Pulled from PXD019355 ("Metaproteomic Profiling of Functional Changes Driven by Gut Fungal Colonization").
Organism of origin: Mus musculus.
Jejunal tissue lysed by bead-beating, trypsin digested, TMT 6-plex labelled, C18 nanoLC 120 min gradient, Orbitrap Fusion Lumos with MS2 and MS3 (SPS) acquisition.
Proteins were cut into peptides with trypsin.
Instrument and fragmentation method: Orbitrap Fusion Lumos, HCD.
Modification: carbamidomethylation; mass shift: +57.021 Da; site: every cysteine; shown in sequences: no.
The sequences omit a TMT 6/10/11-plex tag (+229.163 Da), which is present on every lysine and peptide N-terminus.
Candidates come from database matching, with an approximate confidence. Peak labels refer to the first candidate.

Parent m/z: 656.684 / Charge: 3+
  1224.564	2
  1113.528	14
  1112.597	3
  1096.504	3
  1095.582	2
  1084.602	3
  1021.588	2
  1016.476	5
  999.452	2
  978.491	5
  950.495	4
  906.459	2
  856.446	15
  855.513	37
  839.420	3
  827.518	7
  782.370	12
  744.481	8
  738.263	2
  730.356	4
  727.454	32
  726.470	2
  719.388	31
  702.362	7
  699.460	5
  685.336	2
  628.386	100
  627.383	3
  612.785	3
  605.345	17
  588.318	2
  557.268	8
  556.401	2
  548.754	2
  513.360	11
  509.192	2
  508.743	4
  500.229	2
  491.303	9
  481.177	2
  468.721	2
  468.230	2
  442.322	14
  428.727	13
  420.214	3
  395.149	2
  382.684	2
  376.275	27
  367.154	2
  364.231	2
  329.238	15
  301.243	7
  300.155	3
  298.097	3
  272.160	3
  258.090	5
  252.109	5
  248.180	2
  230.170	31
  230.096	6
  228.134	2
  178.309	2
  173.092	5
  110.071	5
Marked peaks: immonium H (110.07), VQ internal (228.13), PC-CO internal (230.10), cleaved tag (230.17), HN internal (252.11), PC internal (258.09), CH internal (298.10), LAD internal (300.16), a1 (301.24), b1 (329.24), y1 (376.28), PCH internal (395.15), y5-NH3^2+ (420.21), y5^2+ (428.73), b2 (442.32), HNND internal (481.18), y2 (491.30), y6-NH3^2+ (500.23), y6^2+ (508.74), PCHN internal (509.19), b3 (513.36), y7-NH3^2+ (548.75), y7^2+ (557.27), y3-NH3 (588.32), y3 (605.35), y8-NH3^2+ (612.79), b4 (628.39), a5 (699.46), y4-NH3 (702.36), y4 (719.39), b5 (727.45), PCHNND internal (738.26), a6 (827.52), y5-NH3 (839.42), b6 (855.51), y5 (856.45), y6-NH3 (999.45), y6 (1016.48), a8 (1084.60), y7-NH3 (1096.50), b8 (1112.60), y7 (1113.53), y8-NH3 (1224.56)
Proposed peptide: VLADVQPCHNNDK (prob. 99%)
Modified residues: only the fixed ones; Monoisotopic mass: 1967.0300 Da; Matched intensity: 88%; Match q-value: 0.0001; Source protein: Mucin-2 (Fcgbp, E9Q9C6); Location: 2455-2467; Protein's organism: Mus musculus; Order taken from the database: none